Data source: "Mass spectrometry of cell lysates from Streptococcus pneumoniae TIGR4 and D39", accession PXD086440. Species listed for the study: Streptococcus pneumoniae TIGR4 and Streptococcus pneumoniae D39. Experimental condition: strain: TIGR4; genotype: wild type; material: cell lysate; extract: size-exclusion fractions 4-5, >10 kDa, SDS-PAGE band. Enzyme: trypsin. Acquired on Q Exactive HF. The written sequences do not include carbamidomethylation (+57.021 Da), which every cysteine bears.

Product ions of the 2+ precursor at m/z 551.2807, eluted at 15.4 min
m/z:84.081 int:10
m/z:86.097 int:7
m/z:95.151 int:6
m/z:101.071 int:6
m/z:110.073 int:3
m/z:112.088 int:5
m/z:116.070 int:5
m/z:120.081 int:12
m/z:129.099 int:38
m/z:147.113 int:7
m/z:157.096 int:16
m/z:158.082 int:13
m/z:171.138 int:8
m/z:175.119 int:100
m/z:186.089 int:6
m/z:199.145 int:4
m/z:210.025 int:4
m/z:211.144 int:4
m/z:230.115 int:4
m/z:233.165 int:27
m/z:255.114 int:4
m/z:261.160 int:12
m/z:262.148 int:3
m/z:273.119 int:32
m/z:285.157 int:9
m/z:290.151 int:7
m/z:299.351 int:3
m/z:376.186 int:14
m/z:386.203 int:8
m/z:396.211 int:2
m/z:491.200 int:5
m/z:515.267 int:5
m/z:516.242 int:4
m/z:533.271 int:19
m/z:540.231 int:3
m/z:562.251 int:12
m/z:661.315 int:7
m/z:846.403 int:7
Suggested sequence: GVVGQVADNDK (0.99)
PTMs: none
Theoretical neutral mass: 1100.5462 Da
Neutral mass: 1100.547 Da
Order not fixed by the main ion series: G1-V2, G4-Q5, A7-D8, N9-D10
Labelled peaks:
147.11,y1
376.19,y3
562.25,y5
661.32,y6
846.40,y8
157.10,b2
273.12,y5-NH3++
285.16,internal VGQ
84.08,immonium K-NH3
101.07,immonium Q